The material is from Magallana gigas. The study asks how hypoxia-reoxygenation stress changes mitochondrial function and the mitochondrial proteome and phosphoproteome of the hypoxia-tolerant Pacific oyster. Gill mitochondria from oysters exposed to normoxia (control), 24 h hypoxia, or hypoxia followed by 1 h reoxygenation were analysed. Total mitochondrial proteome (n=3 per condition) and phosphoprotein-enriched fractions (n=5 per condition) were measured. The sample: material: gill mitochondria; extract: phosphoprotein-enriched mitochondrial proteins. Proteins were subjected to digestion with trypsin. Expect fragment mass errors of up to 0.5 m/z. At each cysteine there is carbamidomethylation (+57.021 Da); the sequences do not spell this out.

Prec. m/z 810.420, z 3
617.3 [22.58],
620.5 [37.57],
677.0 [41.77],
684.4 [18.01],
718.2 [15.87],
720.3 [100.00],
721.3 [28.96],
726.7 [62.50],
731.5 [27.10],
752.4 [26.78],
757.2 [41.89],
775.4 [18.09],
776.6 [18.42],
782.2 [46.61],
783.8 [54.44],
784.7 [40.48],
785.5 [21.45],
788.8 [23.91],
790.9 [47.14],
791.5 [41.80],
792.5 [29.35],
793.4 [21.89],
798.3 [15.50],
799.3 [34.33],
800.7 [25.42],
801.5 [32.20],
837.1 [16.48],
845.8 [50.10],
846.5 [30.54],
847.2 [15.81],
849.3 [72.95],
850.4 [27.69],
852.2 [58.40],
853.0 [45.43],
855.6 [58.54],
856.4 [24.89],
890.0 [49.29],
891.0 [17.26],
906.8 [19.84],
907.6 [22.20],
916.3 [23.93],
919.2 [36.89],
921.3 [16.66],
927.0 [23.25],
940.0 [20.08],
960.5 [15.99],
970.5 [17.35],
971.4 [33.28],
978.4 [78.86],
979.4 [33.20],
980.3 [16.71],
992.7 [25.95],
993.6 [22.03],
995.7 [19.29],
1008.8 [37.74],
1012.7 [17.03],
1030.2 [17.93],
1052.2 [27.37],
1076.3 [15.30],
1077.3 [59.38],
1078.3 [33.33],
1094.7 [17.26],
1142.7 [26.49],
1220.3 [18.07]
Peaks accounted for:
620.5  b11²⁺
677.0  b12²⁺
684.4  b6
720.3  y6
721.3  y6+i
726.7  b13²⁺
752.4  y13²⁺
790.9  b14²⁺
849.3  y7
850.4  y7+i
855.6  b15²⁺
978.4  y8
979.4  y8+i
1030.2  y18²⁺
1077.3  y9
1078.3  y9+i
1094.7  y19²⁺
Best candidate: IKETPDLESIILVEEPSEEMK
Match confidence: very strong
Other candidates: none in contention
Theoretical neutral mass: 2428.2295 Da | Bond coverage: 9 of 20 | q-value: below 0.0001 | Observed mass: 2428.238 Da